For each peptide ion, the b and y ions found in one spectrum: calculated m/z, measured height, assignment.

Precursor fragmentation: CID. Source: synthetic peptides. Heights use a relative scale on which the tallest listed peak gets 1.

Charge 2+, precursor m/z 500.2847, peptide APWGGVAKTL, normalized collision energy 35
169.097 : 0.10 "b_2",
233.150 : 0.31 "y_2",
266.179 : 0.01 "y_5(2+)",
323.200 : 0.01 "y_7(2+)",
355.176 : 0.22 "b_3",
361.245 : 0.11 "y_3",
384.214 : 0.05 "b_8(2+)",
412.198 : 0.20 "b_4",
416.240 : 0.55 "y_8(2+)",
432.282 : 0.19 "y_4",
434.737 : 0.44 "b_9(2+)",
464.766 : 1.00 "y_9(2+)",
469.219 : 0.08 "b_5",
531.350 : 0.06 "y_5",
568.288 : 0.20 "b_6",
588.372 : 0.23 "y_6",
639.325 : 0.22 "b_7",
645.393 : 0.56 "y_7",
767.420 : 0.74 "b_8",
831.472 : 0.45 "y_8",
868.468 : 0.15 "b_9",
928.525 : 0.01 "y_9"

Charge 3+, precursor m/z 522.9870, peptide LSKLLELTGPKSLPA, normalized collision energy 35
165.113 : 0.01 "b_3(2+)",
187.108 : 0.20 "y_2",
201.123 : 0.06 "b_2",
258.163 : 0.02 "y_5(2+)",
278.197 : 0.01 "b_5(2+)",
300.192 : 0.02 "y_3",
306.689 : 0.02 "y_6(2+)",
329.218 : 0.01 "b_3",
335.200 : 0.01 "y_7(2+)",
385.724 : 0.05 "y_8(2+)",
387.224 : 0.05 "y_4",
399.260 : 0.08 "b_7(2+)",
442.266 : 0.05 "y_9(2+)",
442.302 : 0.05 "b_4",
449.784 : 0.14 "b_8(2+)",
478.295 : 0.75 "b_9(2+)",
515.319 : 0.08 "y_5",
555.386 : 0.04 "b_5",
563.329 : 0.02 "y_11(2+)",
612.372 : 0.11 "y_6",
619.871 : 0.04 "y_12(2+)",
634.385 : 0.08 "b_12(2+)",
669.393 : 0.11 "y_7",
683.919 : 0.22 "y_13(2+)",
690.927 : 1.00 "b_13(2+)",
727.435 : 0.08 "y_14(2+)",
739.453 : 0.22 "b_14(2+)",
770.441 : 0.04 "y_8",
797.513 : 0.04 "b_7",
883.525 : 0.02 "y_9",
898.561 : 0.04 "b_8",
955.582 : 0.03 "b_9",
1052.635 : 0.01 "b_10",
1180.730 : 0.01 "b_11"

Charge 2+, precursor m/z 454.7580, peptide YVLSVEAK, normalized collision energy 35
147.113 : 0.01 "y_1",
218.150 : 0.02 "y_2",
223.634 : 0.01 "y_4(2+)",
263.139 : 0.38 "b_2",
267.150 : 0.01 "y_5(2+)",
323.692 : 0.01 "y_6(2+)",
347.193 : 0.01 "y_3",
376.223 : 0.05 "b_3",
446.261 : 0.06 "y_4",
463.255 : 0.01 "b_4",
533.293 : 0.13 "y_5",
562.324 : 0.01 "b_5",
646.377 : 1.00 "y_6",
691.366 : 0.02 "b_6",
745.445 : 0.02 "y_7",
762.403 : 0.01 "b_7"

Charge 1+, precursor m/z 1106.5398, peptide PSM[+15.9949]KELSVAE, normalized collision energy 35
332.127 : 0.01 "b_3",
405.198 : 0.01 "y_4",
460.222 : 0.06 "b_4",
518.282 : 0.01 "y_5",
589.265 : 0.04 "b_5",
647.325 : 0.01 "y_6",
702.349 : 0.20 "b_6",
775.420 : 0.06 "y_7",
789.381 : 0.13 "b_7",
888.450 : 1.00 "b_8",
922.455 : 0.02 "y_8",
959.487 : 0.58 "b_9",
1009.487 : 0.01 "y_9"

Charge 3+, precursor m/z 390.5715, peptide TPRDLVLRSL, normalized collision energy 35
132.102 : 0.01 "y_1",
178.108 : 0.01 "b_3(2+)",
188.121 : 0.01 "y_3(2+)",
199.108 : 0.01 "b_2",
219.134 : 0.01 "y_2",
235.622 : 0.05 "b_4(2+)",
244.663 : 0.11 "y_4(2+)",
292.164 : 0.13 "b_5(2+)",
294.197 : 0.10 "y_5(2+)",
341.698 : 0.45 "b_6(2+)",
350.739 : 0.01 "y_6(2+)",
355.209 : 0.01 "b_3",
375.235 : 0.18 "y_3",
398.240 : 0.01 "b_7(2+)",
408.253 : 0.01 "y_7(2+)",
470.236 : 0.05 "b_4",
476.290 : 0.03 "b_8(2+)",
486.303 : 0.03 "y_8(2+)",
488.319 : 1.00 "y_4",
519.806 : 0.10 "b_9(2+)",
534.830 : 0.15 "y_9(2+)",
583.320 : 0.29 "b_5",
587.388 : 0.09 "y_5",
682.388 : 0.07 "b_6",
700.472 : 0.01 "y_6",
815.499 : 0.01 "y_7"

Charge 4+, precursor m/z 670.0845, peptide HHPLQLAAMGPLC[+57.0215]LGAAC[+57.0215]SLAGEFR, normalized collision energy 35
205.112 : 0.01 "b_5(3+)",
226.119 : 0.01 "y_3(2+)",
243.135 : 0.01 "b_4(2+)",
266.485 : 0.01 "b_7(3+)",
275.125 : 0.02 "b_2",
290.148 : 0.01 "y_5(2+)",
290.164 : 0.01 "b_8(3+)",
307.164 : 0.03 "b_5(2+)",
322.187 : 0.17 "y_2",
346.690 : 0.01 "y_6(2+)",
352.852 : 0.01 "b_10(3+)",
363.706 : 0.11 "b_6(2+)",
372.178 : 0.01 "b_3",
385.203 : 0.04 "b_11(3+)",
390.206 : 0.03 "y_7(2+)",
399.224 : 0.17 "b_7(2+)",
434.743 : 0.53 "b_8(2+)",
451.230 : 0.12 "y_3",
470.221 : 0.08 "y_8(2+)",
476.241 : 0.03 "b_13(3+)",
485.262 : 0.03 "b_4",
500.263 : 0.32 "b_9(2+)",
505.740 : 0.06 "y_9(2+)",
508.251 : 1.00 "y_4",
528.774 : 0.88 "b_10(2+)",
532.943 : 0.09 "b_15(3+)",
541.258 : 0.08 "y_10(2+)",
556.622 : 0.07 "b_16(3+)",
569.769 : 0.11 "y_11(2+)",
577.300 : 0.03 "b_11(2+)",
579.289 : 0.58 "y_5",
580.301 : 0.46 "b_17(3+)",
613.320 : 0.17 "b_5",
626.311 : 0.30 "y_12(2+)",
633.644 : 0.16 "b_18(3+)",
633.842 : 0.16 "b_12(2+)",
692.373 : 0.11 "y_6",
706.326 : 0.05 "y_13(2+)",
713.858 : 0.10 "b_13(2+)",
726.405 : 0.05 "b_6",
762.869 : 0.02 "y_14(2+)",
779.405 : 0.18 "y_7",
797.442 : 0.06 "b_7",
798.911 : 0.12 "b_15(2+)",
811.395 : 0.58 "y_15(2+)",
835.073 : 0.36 "b_24(3+)",
839.906 : 0.69 "y_16(2+)",
847.424 : 0.02 "y_24(3+)",
868.479 : 0.14 "b_8",
869.948 : 0.18 "b_17(2+)",
905.426 : 0.22 "y_17(2+)",
939.435 : 0.16 "y_8",
940.944 : 0.17 "y_18(2+)",
999.519 : 0.04 "b_9",
1010.472 : 0.05 "y_9",
1033.005 : 0.01 "y_20(2+)",
1050.021 : 0.10 "b_20(2+)",
1056.541 : 0.06 "b_10",
1081.510 : 0.01 "y_10",
1097.034 : 0.01 "y_21(2+)",
1138.531 : 0.02 "y_11",
1153.576 : 0.01 "y_22(2+)",
1153.594 : 0.01 "b_11",
1251.615 : 0.01 "y_12",
1252.106 : 0.01 "b_24(2+)",
1270.632 : 0.01 "y_24(2+)",
1411.646 : 0.01 "y_13"

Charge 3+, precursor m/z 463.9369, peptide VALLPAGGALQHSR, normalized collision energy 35
171.113 : 0.08 "b_2",
175.119 : 0.01 "y_1",
200.109 : 0.01 "y_3(2+)",
262.151 : 0.01 "y_2",
264.138 : 0.01 "y_4(2+)",
284.197 : 0.09 "b_3",
320.680 : 0.01 "y_5(2+)",
384.709 : 0.01 "y_7(2+)",
397.281 : 0.13 "b_4",
399.210 : 0.01 "y_3",
413.220 : 0.01 "y_8(2+)",
448.738 : 0.01 "y_9(2+)",
494.334 : 0.01 "b_5",
497.265 : 1.00 "y_10(2+)",
527.268 : 0.01 "y_4",
553.807 : 0.15 "y_11(2+)",
564.830 : 0.01 "b_12(2+)",
565.371 : 0.01 "b_6",
622.392 : 0.01 "b_7",
640.353 : 0.01 "y_5",
645.867 : 0.09 "y_13(2+)",
679.414 : 0.01 "b_8",
711.390 : 0.01 "y_6",
750.451 : 0.01 "b_9",
768.411 : 0.01 "y_7",
825.433 : 0.01 "y_8",
863.535 : 0.01 "b_10",
896.470 : 0.01 "y_9",
991.594 : 0.01 "b_11",
993.522 : 0.01 "y_10"

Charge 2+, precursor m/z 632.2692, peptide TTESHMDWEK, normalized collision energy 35
203.103 : 0.09 "b_2",
276.155 : 0.15 "y_2",
332.145 : 0.05 "b_3",
344.142 : 0.13 "b_6(2+)",
354.655 : 0.07 "y_5(2+)",
401.655 : 0.14 "b_7(2+)",
419.177 : 0.09 "b_4",
423.184 : 0.24 "y_6(2+)",
462.235 : 1.00 "y_3",
466.700 : 0.17 "y_7(2+)",
531.221 : 0.77 "y_8(2+)",
556.236 : 0.27 "b_5",
559.216 : 0.13 "b_9(2+)",
577.262 : 0.47 "y_4",
581.745 : 0.26 "y_9(2+)",
687.277 : 0.22 "b_6",
708.302 : 0.72 "y_5",
802.304 : 0.85 "b_7",
845.361 : 0.53 "y_6",
932.393 : 0.82 "y_7",
988.383 : 0.35 "b_8",
1061.436 : 0.53 "y_8",
1117.426 : 0.54 "b_9"